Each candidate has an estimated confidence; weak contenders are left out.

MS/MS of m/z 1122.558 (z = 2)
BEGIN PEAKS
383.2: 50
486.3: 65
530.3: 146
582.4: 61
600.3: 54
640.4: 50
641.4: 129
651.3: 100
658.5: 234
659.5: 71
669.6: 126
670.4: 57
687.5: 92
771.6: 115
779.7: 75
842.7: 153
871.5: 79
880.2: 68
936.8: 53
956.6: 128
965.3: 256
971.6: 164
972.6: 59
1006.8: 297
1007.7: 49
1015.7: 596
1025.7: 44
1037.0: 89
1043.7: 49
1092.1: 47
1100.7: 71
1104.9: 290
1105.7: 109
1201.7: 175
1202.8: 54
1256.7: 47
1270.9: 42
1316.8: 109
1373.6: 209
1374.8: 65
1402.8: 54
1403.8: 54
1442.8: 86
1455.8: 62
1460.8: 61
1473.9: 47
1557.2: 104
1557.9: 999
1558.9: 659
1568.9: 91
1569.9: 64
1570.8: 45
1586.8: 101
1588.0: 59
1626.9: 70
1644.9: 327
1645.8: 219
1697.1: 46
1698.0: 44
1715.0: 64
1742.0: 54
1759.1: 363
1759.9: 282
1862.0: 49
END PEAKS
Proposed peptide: TLTGINSPSGDTEEAIQFVEK(+8.01) (prob. 99%)
Modifications: a heavy SILAC label on K21 | Calculated mass: 2243.1049 Da | Matched intensity: 83% | Bonds covered: 17 of 20 | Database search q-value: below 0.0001 | Source protein: Uncharacterized protein (NWMN_1278, A0A0H3K8J2) | Protein positions: 10-30 | Protein's organism: Staphylococcus aureus | Measured neutral mass: 2243.101 Da
Fragment ions: y3 (383.2), b5 (486.3), y4 (530.3), b6-H2O (582.4), y5-H2O (640.4), y5-NH3 (641.4), y5 (658.5), b7-H2O (669.6), b7 (687.5), y6 (771.6), y14^2 (779.7), y7 (842.7), b9 (871.5), y16^2 (880.2), y17^2 (936.8), y18^2 (965.3), y8 (971.6), y8+i (972.6), y19-H2O^2 (1006.8), y19^2 (1015.7), b11-H2O (1025.7), b11 (1043.7), y9 (1100.7), y10 (1201.7), y10+i (1202.8), b13-NH3 (1256.7), y11 (1316.8), y12 (1373.6), b14 (1402.8), b14+i (1403.8), y13-H2O (1442.8), b15-H2O (1455.8), y13 (1460.8), b15 (1473.9), y14 (1557.9), y14+i (1558.9), b16-H2O (1568.9), b16 (1586.8), y15-H2O (1626.9), y15 (1644.9), y15+i (1645.8), b17 (1715.0), y16-NH3 (1742.0), y16 (1759.1), y16+i (1759.9), b18 (1862.0)

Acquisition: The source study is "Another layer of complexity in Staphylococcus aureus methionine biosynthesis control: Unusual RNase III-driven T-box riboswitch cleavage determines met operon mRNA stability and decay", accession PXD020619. Sample source (organism): Staphylococcus aureus subsp. aureus str. Newman. Enzyme used for proteolysis: trypsin. The technique used to fragment the peptides was CID. MS2 resolution: low (0.5 m/z tolerance).